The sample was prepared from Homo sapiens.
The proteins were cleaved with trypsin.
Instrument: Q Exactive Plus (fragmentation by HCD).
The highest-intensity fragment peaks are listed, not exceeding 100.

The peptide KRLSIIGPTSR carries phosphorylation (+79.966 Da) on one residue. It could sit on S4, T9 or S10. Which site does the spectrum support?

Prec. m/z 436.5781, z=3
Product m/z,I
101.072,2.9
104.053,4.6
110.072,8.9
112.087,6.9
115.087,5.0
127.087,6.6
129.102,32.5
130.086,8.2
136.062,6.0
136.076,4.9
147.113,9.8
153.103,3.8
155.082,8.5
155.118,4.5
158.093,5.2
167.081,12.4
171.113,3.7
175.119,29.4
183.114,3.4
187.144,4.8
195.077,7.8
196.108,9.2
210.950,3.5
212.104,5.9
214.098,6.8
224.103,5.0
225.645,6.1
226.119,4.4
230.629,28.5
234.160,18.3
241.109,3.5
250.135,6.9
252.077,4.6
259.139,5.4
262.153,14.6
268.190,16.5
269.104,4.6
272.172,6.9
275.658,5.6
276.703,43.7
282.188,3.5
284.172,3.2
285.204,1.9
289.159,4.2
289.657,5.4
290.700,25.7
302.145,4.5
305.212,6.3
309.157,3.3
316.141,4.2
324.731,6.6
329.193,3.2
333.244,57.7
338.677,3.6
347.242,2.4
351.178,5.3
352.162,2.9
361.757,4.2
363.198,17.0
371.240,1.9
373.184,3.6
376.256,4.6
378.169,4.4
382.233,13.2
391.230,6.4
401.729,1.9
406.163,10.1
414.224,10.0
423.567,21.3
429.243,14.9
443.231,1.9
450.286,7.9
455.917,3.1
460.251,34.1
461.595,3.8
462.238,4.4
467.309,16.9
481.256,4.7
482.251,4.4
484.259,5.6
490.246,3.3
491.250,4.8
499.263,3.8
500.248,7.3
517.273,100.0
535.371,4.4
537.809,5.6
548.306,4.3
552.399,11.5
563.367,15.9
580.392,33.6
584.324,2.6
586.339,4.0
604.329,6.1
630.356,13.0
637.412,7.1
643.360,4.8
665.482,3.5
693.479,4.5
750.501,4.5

Modification site S4, peptide KRLS[Phospho]IIGPTSR. Ion evidence (y4++ at 230.629, y4+ at 460.251 and y5+ at 517.273) fits S4, not T9. With the modification on S4 there is a fit to y4++ at 230.629, y4+ at 460.251 and y5+ at 517.273; with it on S10 there is not.

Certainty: 99%
Fragment assignments:
- imm. R-NH3, 112.09
- y1-NH3+, 158.09
- y1+, 175.12
- y4++, 230.63
- b4-H3PO4++, 234.16
- y5-H2O++, 250.14
- y5++, 259.14
- y2+, 262.15
- b2+, 285.20
- b5-H3PO4++, 290.70
- b6-H3PO4++, 347.24
- y3+, 363.20
- y4+, 460.25
- b4-H3PO4+, 467.31
- y5-H2O+, 499.26
- y5-NH3+, 500.25
- y5+, 517.27
- b5-H3PO4+, 580.39
- y6+, 630.36
- b6-H3PO4+, 693.48
- b7-H3PO4+, 750.50